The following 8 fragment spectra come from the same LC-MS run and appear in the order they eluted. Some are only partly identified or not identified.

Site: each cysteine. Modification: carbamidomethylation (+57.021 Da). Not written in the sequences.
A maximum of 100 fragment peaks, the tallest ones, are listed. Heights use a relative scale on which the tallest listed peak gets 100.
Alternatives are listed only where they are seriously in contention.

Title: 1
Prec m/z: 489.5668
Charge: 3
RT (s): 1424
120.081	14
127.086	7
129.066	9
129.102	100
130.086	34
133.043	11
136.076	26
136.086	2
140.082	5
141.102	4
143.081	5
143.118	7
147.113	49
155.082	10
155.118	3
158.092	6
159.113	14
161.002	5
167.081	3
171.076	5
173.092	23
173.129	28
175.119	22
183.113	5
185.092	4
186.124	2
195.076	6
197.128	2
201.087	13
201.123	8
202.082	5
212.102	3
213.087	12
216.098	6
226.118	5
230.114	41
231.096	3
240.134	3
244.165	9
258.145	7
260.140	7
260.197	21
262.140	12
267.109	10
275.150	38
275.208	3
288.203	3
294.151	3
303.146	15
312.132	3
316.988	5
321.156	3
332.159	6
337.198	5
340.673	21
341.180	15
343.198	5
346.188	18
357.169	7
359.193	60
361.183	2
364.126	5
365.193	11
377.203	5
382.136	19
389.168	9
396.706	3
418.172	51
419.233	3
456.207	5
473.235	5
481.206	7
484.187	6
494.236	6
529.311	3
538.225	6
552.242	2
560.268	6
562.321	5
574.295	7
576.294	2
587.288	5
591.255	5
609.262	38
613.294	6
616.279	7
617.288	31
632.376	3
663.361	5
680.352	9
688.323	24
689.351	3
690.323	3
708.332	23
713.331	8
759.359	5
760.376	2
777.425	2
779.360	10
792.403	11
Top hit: AGVHEDVAAGSNPDK
Match probability: 0.99
Close rivals: none close
Elemental formula: C60H95N19O24; Matched intensity: 43%; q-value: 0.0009; Source protein: Major outer sheath protein (TDE_0405, F7IWF6); Protein's organism: Treponema denticola
Fragment matches: 147.11 [y1]; 262.14 [y2]; 359.19 [y3]; 473.24 [y4]; 560.27 [y5]; 617.29 [y6]; 688.32 [y7]; 759.36 [y8]; 129.07 [b2]; 365.19 [b4]; 494.24 [b5]; 609.26 [b6]; 708.33 [b7]; 779.36 [b8]; 129.10 [y1-H2O]; 130.09 [y1-NH3]; 341.18 [y3-H2O]; 456.21 [y4-NH3]; 591.26 [b6-H2O]; 690.32 [b7-H2O]; 337.20 [a4]; 216.10 [int. AGS]; 364.13 [int. HED-H2O]; 382.14 [int. HED]; 481.21 [int. VHED]

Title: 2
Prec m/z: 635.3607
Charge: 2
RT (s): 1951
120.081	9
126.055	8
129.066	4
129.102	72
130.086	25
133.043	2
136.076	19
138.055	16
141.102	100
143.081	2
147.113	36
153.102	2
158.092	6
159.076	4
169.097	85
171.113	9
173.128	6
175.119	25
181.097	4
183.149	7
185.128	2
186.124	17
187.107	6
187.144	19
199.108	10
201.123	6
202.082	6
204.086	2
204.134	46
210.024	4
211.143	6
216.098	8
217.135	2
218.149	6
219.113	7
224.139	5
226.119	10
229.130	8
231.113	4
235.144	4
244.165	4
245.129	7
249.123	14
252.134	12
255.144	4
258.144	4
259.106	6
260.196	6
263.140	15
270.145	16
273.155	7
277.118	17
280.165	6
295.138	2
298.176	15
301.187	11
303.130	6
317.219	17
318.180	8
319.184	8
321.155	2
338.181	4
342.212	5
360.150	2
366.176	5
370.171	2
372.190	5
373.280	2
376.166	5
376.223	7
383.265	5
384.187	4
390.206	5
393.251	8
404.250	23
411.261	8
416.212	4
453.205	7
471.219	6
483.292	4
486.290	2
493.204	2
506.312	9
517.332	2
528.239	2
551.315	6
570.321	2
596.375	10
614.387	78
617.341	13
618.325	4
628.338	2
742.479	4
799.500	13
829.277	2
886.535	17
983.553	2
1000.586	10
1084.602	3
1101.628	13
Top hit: [Delta:H(2)C(2)]-AATNSGKPLSLGK
Match probability: 0.90
Close rivals: none close
Matched intensity: 67%; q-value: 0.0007; Source protein: Lipoprotein, putative (TDE_1584, Q73MC5); Protein's organism: Treponema denticola
Fragment matches: 147.11 [y1]; 204.13 [y2]; 317.22 [y3]; 404.25 [y4]; 517.33 [y5]; 614.39 [y6]; 742.48 [y7]; 799.50 [y8]; 886.54 [y9]; 1000.59 [y10]; 1101.63 [y11]; 551.32 [y11^2]; 169.10 [b2]; 270.15 [b3]; 384.19 [b4]; 471.22 [b5]; 528.24 [b6]; 129.10 [y1-H2O]; 130.09 [y1-NH3]; 186.12 [y2-H2O]; 187.11 [y2-NH3]; 596.38 [y6-H2O]; 983.55 [y10-NH3]; 1084.60 [y11-NH3]; 252.13 [b3-H2O]; 366.18 [b4-H2O]; 453.21 [b5-H2O]; 141.10 [a2]; 171.11 [int. LG]; 173.13 [int. LS-CO]; 183.15 [int. PL-CO]; 201.12 [int. LS]; 202.08 [int. NS]; 211.14 [int. PL]; 216.10 [int. TN]; 255.14 [int. SGK-H2O]; 258.14 [int. SLG]; 259.11 [int. NSG]; 273.16 [int. SGK]; 280.17 [int. PLS-H2O]; 298.18 [int. PLS]; 303.13 [int. TNS]; 360.15 [int. TNSG]; 411.26 [int. PLSL]

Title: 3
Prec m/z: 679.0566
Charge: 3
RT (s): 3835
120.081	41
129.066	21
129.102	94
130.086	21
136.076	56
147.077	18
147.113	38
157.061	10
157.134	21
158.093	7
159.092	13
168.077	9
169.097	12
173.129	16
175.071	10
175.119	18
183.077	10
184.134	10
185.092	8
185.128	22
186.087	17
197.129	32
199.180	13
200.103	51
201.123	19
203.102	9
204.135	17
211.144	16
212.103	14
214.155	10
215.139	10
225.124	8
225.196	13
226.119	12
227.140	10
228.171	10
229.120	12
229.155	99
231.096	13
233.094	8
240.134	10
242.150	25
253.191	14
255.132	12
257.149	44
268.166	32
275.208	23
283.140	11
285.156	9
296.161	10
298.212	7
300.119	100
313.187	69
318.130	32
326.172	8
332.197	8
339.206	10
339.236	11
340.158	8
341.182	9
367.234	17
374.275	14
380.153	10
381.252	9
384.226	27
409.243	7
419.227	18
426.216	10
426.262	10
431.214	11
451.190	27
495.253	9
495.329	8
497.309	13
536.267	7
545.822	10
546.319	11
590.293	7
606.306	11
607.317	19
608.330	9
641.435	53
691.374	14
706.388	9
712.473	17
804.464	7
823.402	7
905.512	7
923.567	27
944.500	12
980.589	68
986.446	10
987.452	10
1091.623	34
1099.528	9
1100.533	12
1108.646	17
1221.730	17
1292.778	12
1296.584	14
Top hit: SSE[Methyl]IAQLAIQGPNAPAVVKK
Match probability: 0.90
Close rivals: none close
Elemental formula: C90H155N25O28; Matched intensity: 42%; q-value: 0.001; Source protein: aminomethyltransferase (gcvT, Q73M82); Protein's organism: Treponema denticola
Fragment matches: 147.11 [y1]; 275.21 [y2]; 374.28 [y3]; 641.44 [y6]; 712.47 [y7]; 923.57 [y9]; 980.59 [y10]; 1108.65 [y11]; 1221.73 [y12]; 1292.78 [y13]; 175.07 [b2]; 318.13 [b3]; 431.21 [b4]; 129.10 [y1-H2O]; 130.09 [y1-NH3]; 1091.62 [y11-NH3]; 546.32 [y11-NH3^2]; 157.06 [b2-H2O]; 300.12 [b3-H2O]; 147.08 [a2]; 240.13 [int. APA]; 268.17 [int. PAV]; 283.14 [int. QGP]; 298.21 [int. LAI]; 313.19 [int. IAQ]; 367.23 [int. PAVV]; 384.23 [int. AQLA]; 495.33 [int. PAVVK]

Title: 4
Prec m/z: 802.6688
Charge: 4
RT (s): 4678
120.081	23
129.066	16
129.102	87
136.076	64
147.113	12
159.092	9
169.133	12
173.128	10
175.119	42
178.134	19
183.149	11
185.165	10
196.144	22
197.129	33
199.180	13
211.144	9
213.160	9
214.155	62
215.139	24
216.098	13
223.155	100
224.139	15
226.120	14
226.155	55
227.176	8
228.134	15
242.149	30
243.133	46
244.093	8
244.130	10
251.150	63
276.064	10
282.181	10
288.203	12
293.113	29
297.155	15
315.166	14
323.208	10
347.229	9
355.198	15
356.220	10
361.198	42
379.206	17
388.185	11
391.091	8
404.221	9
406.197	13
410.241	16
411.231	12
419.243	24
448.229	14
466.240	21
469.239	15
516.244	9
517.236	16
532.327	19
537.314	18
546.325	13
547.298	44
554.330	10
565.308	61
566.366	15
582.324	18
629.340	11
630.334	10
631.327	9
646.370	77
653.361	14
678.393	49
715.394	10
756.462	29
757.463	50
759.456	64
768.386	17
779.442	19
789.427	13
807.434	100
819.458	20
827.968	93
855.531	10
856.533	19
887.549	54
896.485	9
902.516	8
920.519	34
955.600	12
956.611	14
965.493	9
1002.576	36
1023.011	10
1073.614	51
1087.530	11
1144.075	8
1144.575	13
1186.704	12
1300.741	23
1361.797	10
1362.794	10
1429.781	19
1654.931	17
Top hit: HIQSVIEILEDCDPKENIADKINLMIR isolated at M+1
Match probability: 0.99
Close rivals: none close
Elemental formula: C138H232N38O45S2; Matched intensity: 70%; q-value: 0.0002; Source protein: Uncharacterized protein (TDE_0843, Q73PF6); Protein's organism: Treponema denticola
Fragment matches: 175.12 [y1]; 288.20 [y2]; 419.24 [y3]; 532.33 [y4]; 646.37 [y5]; 759.46 [y6]; 887.55 [y7]; 1002.58 [y8]; 1073.61 [y9]; 537.31 [y9^2]; 1186.70 [y10]; 1300.74 [y11]; 1429.78 [y12]; 715.39 [y12^2]; 779.44 [y13^2]; 1654.93 [y14]; 827.97 [y14^2]; 965.49 [y16^2]; 1023.01 [y17^2]; 1087.53 [y18^2]; 1144.08 [y19^2]; 251.15 [b2]; 379.21 [b3]; 466.24 [b4]; 565.31 [b5]; 678.39 [b6]; 807.43 [b7]; 404.22 [b7^2]; 920.52 [b8]; 629.34 [y5-NH3]; 819.46 [y14-NH3^2]; 361.20 [b3-H2O]; 448.23 [b4-H2O]; 547.30 [b5-H2O]; 789.43 [b7-H2O]; 902.52 [b8-H2O]; 630.33 [b11-H2O^2]; 223.16 [a2]; 185.17 [int. VI-CO]; 199.18 [int. IL-CO]; 213.16 [int. VI]; 214.16 [int. IQ-CO]; 215.14 [int. IE-CO]; 216.10 [int. QS]; 226.16 [int. PK]; 227.18 [int. IL]; 228.13 [int. NI]; 242.15 [int. IQ]; 243.13 [int. IE]; 244.09 [int. EN]; 244.13 [int. DK]; 276.06 [int. DC]; 297.16 [int. QSV-H2O]; 315.17 [int. QSV]; 355.20 [int. PKE]; 356.22 [int. IEI]; 391.09 [int. DCD]; 469.24 [int. PKEN]; 582.32 [int. PKENI]; 653.36 [int. PKENIA]; 1144.58 [y19^2 M+1]

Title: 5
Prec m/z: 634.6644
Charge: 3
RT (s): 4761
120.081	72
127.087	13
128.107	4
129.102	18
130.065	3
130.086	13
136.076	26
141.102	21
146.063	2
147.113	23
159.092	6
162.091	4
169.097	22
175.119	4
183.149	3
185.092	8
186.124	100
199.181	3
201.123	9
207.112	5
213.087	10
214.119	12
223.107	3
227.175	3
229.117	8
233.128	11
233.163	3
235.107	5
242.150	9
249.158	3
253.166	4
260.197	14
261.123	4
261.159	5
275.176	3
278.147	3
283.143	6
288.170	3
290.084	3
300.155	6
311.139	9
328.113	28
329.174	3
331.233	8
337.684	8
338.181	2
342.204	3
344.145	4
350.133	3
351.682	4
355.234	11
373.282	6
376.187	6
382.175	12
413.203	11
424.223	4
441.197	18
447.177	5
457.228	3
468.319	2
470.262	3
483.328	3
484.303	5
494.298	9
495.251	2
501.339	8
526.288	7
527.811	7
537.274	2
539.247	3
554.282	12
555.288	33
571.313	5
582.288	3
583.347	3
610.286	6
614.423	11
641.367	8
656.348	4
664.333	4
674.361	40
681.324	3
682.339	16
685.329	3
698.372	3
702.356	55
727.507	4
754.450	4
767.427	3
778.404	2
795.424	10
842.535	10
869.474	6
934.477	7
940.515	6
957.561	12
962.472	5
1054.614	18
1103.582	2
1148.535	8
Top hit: [Acetyl]-LRENFPYADIFYAIK
Match probability: 0.75
Close rivals: anything else - 0.25
Fragment matches: 147.11 [y1]; 260.20 [y2]; 331.23 [y3]; 494.30 [y4]; 641.37 [y5]; 754.45 [y6]; 869.47 [y7]; 940.52 [y8]; 1103.58 [y9]; 555.29 [b4]; 278.15 [b4^2]; 702.36 [b5]; 351.68 [b5^2]; 962.47 [b7]; 1148.54 [b9]; 129.10 [y1-H2O]; 130.09 [y1-NH3]; 424.22 [b3-NH3]; 537.27 [b4-H2O]; 685.33 [b5-NH3]; 128.11 [a1]; 674.36 [a5]; 934.48 [a7]; 300.16 [int. ADI]; 350.13 [int. YAD]; 376.19 [int. DIF]; 382.18 [int. FYA]; 539.25 [int. DIFY]; 120.08 [immonium F]; 136.08 [immonium Y]

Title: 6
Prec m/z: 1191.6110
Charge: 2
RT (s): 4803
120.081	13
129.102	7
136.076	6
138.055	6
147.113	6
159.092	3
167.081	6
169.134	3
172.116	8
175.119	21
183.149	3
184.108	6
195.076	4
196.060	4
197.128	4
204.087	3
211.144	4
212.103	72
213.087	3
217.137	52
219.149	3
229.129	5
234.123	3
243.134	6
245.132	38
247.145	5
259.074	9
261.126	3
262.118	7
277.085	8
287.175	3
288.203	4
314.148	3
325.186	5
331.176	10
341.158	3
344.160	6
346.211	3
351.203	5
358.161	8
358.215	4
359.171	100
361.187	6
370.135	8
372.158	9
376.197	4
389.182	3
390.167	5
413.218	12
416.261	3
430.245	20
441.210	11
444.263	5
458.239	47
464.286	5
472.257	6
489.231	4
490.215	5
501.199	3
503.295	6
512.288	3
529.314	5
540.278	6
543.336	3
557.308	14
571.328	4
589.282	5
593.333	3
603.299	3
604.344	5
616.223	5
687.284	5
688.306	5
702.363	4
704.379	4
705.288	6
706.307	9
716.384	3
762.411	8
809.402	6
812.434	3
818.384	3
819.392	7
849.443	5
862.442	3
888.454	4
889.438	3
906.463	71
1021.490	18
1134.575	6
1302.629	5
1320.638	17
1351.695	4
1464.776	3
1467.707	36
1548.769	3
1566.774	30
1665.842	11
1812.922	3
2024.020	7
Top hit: MILPNFVVFEGIDGSGTTSQIR isolated at M+1
Match probability: 0.98
Close rivals: none close
Elemental formula: C106H169N27O33S; Matched intensity: 57%; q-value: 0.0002; Source protein: Thymidylate kinase (tmk, Q73JH6); Protein's organism: Treponema denticola
Fragment matches: 175.12 [y1]; 288.20 [y2]; 416.26 [y3]; 503.30 [y4]; 604.34 [y5]; 762.41 [y7]; 849.44 [y8]; 906.46 [y9]; 1021.49 [y10]; 1134.58 [y11]; 1320.64 [y13]; 1467.71 [y14]; 1566.77 [y15]; 1665.84 [y16]; 1812.92 [y17]; 2024.02 [y19]; 245.13 [b2]; 358.22 [b3]; 716.38 [b6]; 888.45 [y9-H2O]; 889.44 [y9-NH3]; 1302.63 [y13-H2O]; 1548.77 [y15-H2O]; 217.14 [a2]; 325.19 [int. LPN]; 346.21 [int. FVV]; 359.17 [int. PNF]; 361.19 [int. NFV]; 458.24 [int. PNFV]; 472.26 [int. LPNF]; 557.31 [int. PNFVV]; 704.38 [int. PNFVVF]; 120.08 [immonium F]

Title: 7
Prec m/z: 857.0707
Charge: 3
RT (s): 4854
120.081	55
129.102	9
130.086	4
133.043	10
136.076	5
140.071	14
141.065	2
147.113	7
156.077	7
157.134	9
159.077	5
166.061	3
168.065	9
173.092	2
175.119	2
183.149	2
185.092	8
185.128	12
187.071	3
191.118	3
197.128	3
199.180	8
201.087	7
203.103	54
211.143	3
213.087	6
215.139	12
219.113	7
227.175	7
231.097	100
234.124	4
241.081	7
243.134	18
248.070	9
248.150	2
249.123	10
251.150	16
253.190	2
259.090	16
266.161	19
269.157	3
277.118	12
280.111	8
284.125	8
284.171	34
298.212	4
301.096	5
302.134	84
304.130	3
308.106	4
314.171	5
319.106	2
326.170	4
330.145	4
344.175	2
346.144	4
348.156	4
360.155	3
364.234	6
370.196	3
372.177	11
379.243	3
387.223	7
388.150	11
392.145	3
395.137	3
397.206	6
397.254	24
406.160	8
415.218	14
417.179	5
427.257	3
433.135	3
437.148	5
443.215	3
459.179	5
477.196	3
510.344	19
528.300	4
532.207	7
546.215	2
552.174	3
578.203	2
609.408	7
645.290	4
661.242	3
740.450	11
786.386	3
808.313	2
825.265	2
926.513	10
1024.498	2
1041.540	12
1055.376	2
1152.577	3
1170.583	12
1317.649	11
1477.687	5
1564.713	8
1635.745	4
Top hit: TEALLEEFASCFEDADMVILHK isolated at M+1
Match probability: 0.99
Close rivals: none close
Elemental formula: C113H174N26O38S2; Matched intensity: 87%; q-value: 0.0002; Source protein: UDP-N-acetylmuramate--L-alanine ligase (murC, Q73NR7); Protein's organism: Treponema denticola
Fragment matches: 147.11 [y1]; 284.17 [y2]; 397.25 [y3]; 510.34 [y4]; 609.41 [y5]; 740.45 [y6]; 926.51 [y8]; 1041.54 [y9]; 1170.58 [y10]; 1317.65 [y11]; 1477.69 [y12]; 1564.71 [y13]; 1635.75 [y14]; 231.10 [b2]; 302.13 [b3]; 415.22 [b4]; 528.30 [b5]; 786.39 [b7]; 129.10 [y1-H2O]; 130.09 [y1-NH3]; 266.16 [y2-H2O]; 379.24 [y3-H2O]; 1152.58 [y10-H2O]; 213.09 [b2-H2O]; 284.13 [b3-H2O]; 397.21 [b4-H2O]; 203.10 [a2]; 387.22 [a4]; 141.07 [int. AS-H2O]; 157.13 [int. AL-CO]; 159.08 [int. AS]; 173.09 [int. EA-CO]; 185.13 [int. AL]; 187.07 [int. DA]; 191.12 [int. FA-CO]; 199.18 [int. LL-CO]; 201.09 [int. EA]; 215.14 [int. LE-CO]; 219.11 [int. FA]; 227.18 [int. LL]; 241.08 [int. EE-H2O]; 243.13 [int. LE]; 248.07 [int. SC]; 249.12 [int. EF-CO]; 251.15 [int. LH]; 259.09 [int. EE]; 277.12 [int. EF]; 280.11 [int. CF-CO]; 298.21 [int. ALL]; 301.10 [int. ASC-H2O]; 308.11 [int. CF]; 314.17 [int. EAL]; 319.11 [int. ASC]; 330.15 [int. EFA-H2O]; 346.14 [int. DMV]; 348.16 [int. EFA]; 364.23 [int. ILH]; 372.18 [int. LEE]; 388.15 [int. EEF-H2O]; 392.15 [int. FED]; 395.14 [int. SCF]; 406.16 [int. EEF]; 417.18 [int. ADMV]; 427.26 [int. EALL]; 437.15 [int. CFE]; 477.20 [int. EEFA]; 552.17 [int. CFED]; 120.08 [immonium F]; 133.04 [immonium C(cam)]

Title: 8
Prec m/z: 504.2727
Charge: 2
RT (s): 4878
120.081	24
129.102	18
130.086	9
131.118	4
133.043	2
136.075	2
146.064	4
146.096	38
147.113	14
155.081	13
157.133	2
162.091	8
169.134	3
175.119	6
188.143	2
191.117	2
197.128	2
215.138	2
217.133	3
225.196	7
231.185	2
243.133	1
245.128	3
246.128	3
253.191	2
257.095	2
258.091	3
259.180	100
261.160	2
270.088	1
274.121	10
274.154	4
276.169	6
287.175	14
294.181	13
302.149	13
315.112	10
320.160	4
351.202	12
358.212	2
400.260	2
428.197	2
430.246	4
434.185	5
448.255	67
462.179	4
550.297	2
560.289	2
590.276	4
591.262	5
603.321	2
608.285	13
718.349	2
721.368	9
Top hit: [Delta:H(2)C(2)]-FIICPGFK
Match probability: 0.90
Close rivals: none close
Matched intensity: 83%; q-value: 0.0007; Source protein: Membrane lipoprotein TmpC, putative (TDE_1950, Q73LB5); Protein's organism: Treponema denticola
Fragment matches: 147.11 [y1]; 294.18 [y2]; 351.20 [y3]; 448.26 [y4]; 608.29 [y5]; 721.37 [y6]; 287.18 [b2]; 400.26 [b3]; 560.29 [b4]; 129.10 [y1-H2O]; 130.09 [y1-NH3]; 276.17 [y2-H2O]; 430.25 [y4-H2O]; 591.26 [y5-NH3]; 146.10 [a1]; 259.18 [a2]; 155.08 [int. PG]; 246.13 [int. IC-CO]; 258.09 [int. CP]; 274.12 [int. IC]; 302.15 [int. PGF]; 315.11 [int. CPG]; 428.20 [int. ICPG]; 462.18 [int. CPGF]; 120.08 [immonium F]; 133.04 [immonium C(cam)]

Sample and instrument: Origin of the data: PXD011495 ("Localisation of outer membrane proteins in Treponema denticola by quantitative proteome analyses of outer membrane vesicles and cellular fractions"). Biological source: Treponema denticola ATCC 35405. Sample conditions: strain: ATCC 35405. Peptides were generated by digestion with trypsin. MS used: Q Exactive.